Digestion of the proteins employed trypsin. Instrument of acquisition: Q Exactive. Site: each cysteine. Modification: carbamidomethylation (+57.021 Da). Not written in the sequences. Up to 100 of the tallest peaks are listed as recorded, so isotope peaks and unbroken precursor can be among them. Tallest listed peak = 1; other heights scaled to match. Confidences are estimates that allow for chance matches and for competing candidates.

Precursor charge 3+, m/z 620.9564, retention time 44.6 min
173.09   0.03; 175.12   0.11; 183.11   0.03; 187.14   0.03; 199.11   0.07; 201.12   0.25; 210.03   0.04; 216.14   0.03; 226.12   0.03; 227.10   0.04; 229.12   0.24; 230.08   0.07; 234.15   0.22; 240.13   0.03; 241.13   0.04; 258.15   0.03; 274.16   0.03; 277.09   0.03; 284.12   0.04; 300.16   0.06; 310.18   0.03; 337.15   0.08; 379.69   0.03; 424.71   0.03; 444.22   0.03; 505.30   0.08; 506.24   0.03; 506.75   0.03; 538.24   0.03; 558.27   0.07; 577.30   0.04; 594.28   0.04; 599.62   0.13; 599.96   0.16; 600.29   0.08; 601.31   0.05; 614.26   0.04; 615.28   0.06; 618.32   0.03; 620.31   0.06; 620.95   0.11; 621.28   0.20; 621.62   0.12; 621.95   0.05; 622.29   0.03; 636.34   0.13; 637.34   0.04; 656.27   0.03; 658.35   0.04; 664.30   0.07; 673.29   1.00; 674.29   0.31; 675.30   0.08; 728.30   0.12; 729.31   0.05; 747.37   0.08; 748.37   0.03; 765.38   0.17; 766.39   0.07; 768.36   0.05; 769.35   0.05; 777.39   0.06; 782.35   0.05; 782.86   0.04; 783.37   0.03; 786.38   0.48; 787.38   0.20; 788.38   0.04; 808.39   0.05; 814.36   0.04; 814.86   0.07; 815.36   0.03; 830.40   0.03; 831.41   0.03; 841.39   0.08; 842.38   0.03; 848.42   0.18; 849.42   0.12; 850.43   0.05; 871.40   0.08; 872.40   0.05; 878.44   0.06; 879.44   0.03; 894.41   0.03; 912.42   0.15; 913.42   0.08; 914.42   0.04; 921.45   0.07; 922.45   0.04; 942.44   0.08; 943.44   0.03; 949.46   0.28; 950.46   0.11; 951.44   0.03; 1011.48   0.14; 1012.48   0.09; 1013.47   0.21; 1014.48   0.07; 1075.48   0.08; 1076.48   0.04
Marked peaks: y2 +SK = 234.15; y4 +K(+14.02)E = 505.30; y5 +M = 636.34; y6 +E = 765.38; y7 +M(+15.99) = 912.42; y8 +Y = 1075.48; y8(2+) = 538.24; b2 +TR = 258.15; b4 +EG = 444.22; b5 +N = 558.27; b6 +D = 673.29; b6(2+) = 337.15; b7 +L = 786.38; b13(2+) = 814.36; y2-H2O = 216.14; y3-H2O(2+) = 173.09; y5-H2O = 618.32; y6-H2O = 747.37; y7-CH4SO = 848.42; y7-H2O = 894.41; y8-CH4SO = 1011.48; y8-CH4SO(2+) = 506.24; y14-H2O(2+) = 871.40; b2-NH3 = 241.13; b6-NH3 = 656.27; p-CH4SO(3+) = 599.62; p-NH3(3+) = 615.28; p(3+) = 620.95; internal DL-CO = 201.12; internal DL = 229.12; internal MK(+14.02) = 274.16; internal M(+15.99)E = 277.09; y8-CH4SO(2+) isotope = 506.75; p-CH4SO(3+) isotope = 599.96; p-CH4SO(3+) 2nd isotope = 600.29; p(3+) isotope = 621.28; p(3+) 2nd isotope = 621.62; b6 isotope = 674.29; b6 2nd isotope = 675.30; y6-H2O isotope = 748.37; y6 isotope = 766.39; b7 isotope = 787.38; b7 2nd isotope = 788.38; b13(2+) isotope = 814.86; b13(2+) 2nd isotope = 815.36; y7-CH4SO isotope = 849.42; y7-CH4SO 2nd isotope = 850.43; y7 isotope = 913.42; y7 2nd isotope = 914.42; y8-CH4SO isotope = 1012.48; y8 isotope = 1076.48
ID: TREGNDLYM(+15.99)EMK(+14.02)ESK
ID confidence: good, 90%
Theoretical neutral mass: 1859.8393 Da | Mass error: +4.3 ppm | Bond coverage: 10 of 14